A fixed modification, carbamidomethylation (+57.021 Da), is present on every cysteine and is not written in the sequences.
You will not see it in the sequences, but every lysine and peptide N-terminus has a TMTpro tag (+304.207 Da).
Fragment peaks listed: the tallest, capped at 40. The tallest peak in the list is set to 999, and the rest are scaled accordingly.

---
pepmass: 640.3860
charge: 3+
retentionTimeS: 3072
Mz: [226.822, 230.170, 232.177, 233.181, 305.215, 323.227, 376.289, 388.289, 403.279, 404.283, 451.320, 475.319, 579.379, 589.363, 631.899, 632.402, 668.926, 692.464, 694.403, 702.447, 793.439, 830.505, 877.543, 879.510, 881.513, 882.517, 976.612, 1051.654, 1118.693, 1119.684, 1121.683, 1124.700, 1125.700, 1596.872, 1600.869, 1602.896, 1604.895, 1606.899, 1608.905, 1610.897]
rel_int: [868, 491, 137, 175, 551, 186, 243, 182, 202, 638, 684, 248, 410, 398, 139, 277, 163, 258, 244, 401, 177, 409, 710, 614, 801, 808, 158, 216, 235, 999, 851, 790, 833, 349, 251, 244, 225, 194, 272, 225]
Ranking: {"S(+27.99)YPIKENK": 0.40, "something unlisted": 0.60}
Observed mass: 1918.136 Da
Fragment annotation: 305.215 is cleaved tag, 451.320 is y_1, 668.926 is y_6++, 694.403 is y_3, 793.439 is b_4

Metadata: The digest was prepared with trypsin. Run on Orbitrap Fusion Lumos.